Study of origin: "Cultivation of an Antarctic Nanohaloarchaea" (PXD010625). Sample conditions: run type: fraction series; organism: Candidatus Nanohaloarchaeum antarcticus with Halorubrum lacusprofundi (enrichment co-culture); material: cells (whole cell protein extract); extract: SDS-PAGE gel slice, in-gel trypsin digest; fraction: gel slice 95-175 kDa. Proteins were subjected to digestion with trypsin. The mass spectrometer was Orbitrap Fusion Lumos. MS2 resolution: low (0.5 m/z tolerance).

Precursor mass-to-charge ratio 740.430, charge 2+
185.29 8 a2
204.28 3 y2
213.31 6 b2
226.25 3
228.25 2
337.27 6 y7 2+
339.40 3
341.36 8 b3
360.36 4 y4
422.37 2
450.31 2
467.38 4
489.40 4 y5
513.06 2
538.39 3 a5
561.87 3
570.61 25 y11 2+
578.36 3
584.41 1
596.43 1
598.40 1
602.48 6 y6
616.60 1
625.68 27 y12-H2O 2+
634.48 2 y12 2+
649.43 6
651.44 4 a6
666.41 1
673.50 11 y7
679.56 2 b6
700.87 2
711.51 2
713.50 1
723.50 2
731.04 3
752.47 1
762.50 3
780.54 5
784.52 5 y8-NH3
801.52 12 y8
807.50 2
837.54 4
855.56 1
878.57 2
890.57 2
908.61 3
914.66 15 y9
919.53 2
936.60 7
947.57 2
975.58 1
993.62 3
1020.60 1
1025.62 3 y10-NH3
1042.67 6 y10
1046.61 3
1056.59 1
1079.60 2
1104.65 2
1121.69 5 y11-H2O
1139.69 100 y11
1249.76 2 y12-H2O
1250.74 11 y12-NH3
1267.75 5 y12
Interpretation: IVQPQLQALEGVGK
Match probability: 99%
Modifications: none | Elemental formula: C66H114N18O20 | Calculated mass: 1478.8457 Da | Explained intensity: 75% | Cleavages seen: 10 of 13 | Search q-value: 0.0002 | Precursor neutral mass: 1478.845 Da | Order not fixed by the main ion series: I1-V2, G11-V12, G13-K14